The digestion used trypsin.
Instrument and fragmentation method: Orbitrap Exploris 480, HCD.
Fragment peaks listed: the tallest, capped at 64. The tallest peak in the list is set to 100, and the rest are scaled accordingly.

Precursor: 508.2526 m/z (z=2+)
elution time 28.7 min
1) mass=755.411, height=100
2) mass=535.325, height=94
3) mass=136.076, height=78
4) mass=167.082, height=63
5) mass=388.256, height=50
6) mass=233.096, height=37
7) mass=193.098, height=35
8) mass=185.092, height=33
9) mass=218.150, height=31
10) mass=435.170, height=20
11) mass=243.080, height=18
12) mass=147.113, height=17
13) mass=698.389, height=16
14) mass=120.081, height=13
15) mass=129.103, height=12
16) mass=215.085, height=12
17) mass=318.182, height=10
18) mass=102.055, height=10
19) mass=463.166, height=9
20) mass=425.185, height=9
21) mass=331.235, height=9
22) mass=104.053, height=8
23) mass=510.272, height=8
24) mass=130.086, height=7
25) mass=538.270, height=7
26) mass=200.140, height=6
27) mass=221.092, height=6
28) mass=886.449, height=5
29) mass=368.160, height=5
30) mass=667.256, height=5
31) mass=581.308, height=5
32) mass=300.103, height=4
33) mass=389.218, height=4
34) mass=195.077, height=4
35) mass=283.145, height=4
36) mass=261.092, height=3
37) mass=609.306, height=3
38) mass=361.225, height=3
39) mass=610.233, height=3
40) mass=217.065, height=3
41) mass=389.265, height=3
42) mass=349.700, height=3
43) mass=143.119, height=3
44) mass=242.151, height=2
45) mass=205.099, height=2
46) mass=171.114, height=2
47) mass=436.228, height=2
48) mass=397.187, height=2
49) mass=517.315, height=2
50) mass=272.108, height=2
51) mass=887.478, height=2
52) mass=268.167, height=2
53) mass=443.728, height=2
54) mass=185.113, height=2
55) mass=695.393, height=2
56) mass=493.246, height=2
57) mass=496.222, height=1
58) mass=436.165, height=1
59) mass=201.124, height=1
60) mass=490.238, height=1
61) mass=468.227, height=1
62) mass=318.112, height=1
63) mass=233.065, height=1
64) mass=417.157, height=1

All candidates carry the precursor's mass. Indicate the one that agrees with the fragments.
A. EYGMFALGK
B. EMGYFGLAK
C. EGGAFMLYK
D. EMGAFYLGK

B, that is, EMGYFGLAK. A count of matched b and y ions gives 6 for A, 13 for B, 3 for C and 8 for D.

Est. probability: 99%
Ions assigned:
  755.411 y7
  535.325 y5
  136.076 immonium Y
  388.256 y4
  233.096 a2
  193.098 GY-CO internal
  218.150 y2
  243.080 b2-H2O
  147.113 y1
  698.389 y6
  120.081 immonium F
  129.103 y1-H2O
  318.182 FGL internal
  102.055 a1
  463.166 b4-H2O
  425.185 GYFG internal
  331.235 y3
  104.053 immonium M
  130.086 y1-NH3
  200.140 y2-H2O
  221.092 GY internal
  886.449 y8
  368.160 GYF internal
  667.256 b6-H2O
  300.103 b3-H2O
  389.218 FGLA internal
  261.092 b2
  610.233 b5-H2O
  349.700 y6 2+
  143.119 GL-CO internal
  242.151 GLA internal
  205.099 FG internal
  171.114 GL internal
  268.167 y5 2+
  443.728 y8 2+
  201.124 y2-NH3
  318.112 b3